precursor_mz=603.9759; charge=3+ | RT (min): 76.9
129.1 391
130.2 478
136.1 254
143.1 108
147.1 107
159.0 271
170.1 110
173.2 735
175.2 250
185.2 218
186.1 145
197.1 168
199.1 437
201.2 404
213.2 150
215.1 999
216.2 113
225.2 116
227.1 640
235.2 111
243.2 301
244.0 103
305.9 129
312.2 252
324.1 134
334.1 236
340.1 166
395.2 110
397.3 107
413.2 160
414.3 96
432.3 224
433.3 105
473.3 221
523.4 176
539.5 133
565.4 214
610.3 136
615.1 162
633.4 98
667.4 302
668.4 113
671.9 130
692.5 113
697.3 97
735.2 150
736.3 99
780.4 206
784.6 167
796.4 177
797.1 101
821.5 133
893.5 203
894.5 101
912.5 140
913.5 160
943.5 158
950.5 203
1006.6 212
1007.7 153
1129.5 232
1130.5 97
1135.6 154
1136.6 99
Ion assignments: 175.2 (y1+) | 215.1 (a2+) | 243.2 (b2+) | 305.9 (y5++) | 312.2 (a3+) | 340.1 (b3+) | 473.3 (y4+) | 565.4 (y10++) | 610.3 (y5+) | 615.1 (y11++) | 667.4 (y6+) | 668.4 (y6+ M+1) | 784.6 (y14++) | 796.4 (y7+ or b7+) | 943.5 (y8+) | 1129.5 (y10+) | 1130.5 (y10+ M+1)
Possible identities:
- EIPELVDAFEGHAQVR (0.99)
Theoretical neutral mass: 1808.9057 Da
Error: +0.1 ppm
Order not shown by the fragments: E1-I2, E4-L5, D7-A8, F9-E10, A13-V15

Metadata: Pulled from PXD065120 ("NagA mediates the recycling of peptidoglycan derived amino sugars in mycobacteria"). The sample derives from Mycolicibacterium smegmatis. The sample: material: whole cells; medium: Middlebrook 7H9; time: mid-exponential phase (OD600 0.8); genotype: wild type. Digestion was done with trypsin. For these measurements the instrument was Orbitrap Fusion. Expect fragment mass errors of up to 0.5 m/z.